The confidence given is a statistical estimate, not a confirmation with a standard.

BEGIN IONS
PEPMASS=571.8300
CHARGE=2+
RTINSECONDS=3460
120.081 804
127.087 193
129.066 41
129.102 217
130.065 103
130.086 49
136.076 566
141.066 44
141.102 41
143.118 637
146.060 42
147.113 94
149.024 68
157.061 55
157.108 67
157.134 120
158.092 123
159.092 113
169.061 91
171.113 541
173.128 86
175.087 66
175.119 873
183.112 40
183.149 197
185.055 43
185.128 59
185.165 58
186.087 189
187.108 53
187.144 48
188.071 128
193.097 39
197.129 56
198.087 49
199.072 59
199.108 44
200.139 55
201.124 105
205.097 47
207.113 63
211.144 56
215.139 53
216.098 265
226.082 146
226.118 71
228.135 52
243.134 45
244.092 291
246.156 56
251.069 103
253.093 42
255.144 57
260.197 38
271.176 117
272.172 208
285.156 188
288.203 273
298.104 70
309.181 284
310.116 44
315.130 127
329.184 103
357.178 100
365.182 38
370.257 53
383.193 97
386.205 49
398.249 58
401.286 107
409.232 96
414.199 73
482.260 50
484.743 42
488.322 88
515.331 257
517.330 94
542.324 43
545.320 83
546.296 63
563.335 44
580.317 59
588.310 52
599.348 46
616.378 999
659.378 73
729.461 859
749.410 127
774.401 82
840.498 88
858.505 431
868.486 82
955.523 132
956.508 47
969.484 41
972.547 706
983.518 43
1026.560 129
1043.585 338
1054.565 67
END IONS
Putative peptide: VANELTNIIR
Est. probability: 99%
Modified residues: none
Chemical formula: C49H87N15O16
Precursor mass error: -0.1 ppm
Cleavages seen: 9 of 9
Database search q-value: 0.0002
Protein match: Spindle pole body component (PTSG_01023, F2TY62)
Position in protein: 414-423
Order not fixed by the main ion series: none
Interpreted peaks: a2+ = 143.12, y1-H2O+ = 157.11, y1-NH3+ = 158.09, b2+ = 171.11, y1+ = 175.12, internal-AN = 186.09, internal-LT-CO = 187.14, internal-LT-H2O = 197.13, internal-TN-H2O = 198.09, internal-NI-CO = 200.14, internal-LT = 215.14, internal-TN = 216.10, internal-NE-H2O = 226.08, internal-NI = 228.14, internal-EL = 243.13, internal-NE = 244.09, y2-NH3+ = 271.18, b3+ = 285.16, y2+ = 288.20, internal-ANE = 315.13, internal-LTN = 329.18, internal-NEL = 357.18, a4+ = 386.21, y3+ = 401.29, b4+ = 414.20, y4+ = 515.33, y5-NH3+ = 599.35, y5+ = 616.38, y6+ = 729.46, y7-H2O+ = 840.50, y7+ = 858.51, y8-NH3+ = 955.52, y8+ = 972.55, y9-NH3+ = 1026.56, y9+ = 1043.59

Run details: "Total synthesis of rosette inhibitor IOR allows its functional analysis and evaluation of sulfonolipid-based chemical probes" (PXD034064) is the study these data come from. Enzymatic digestion was performed using trypsin.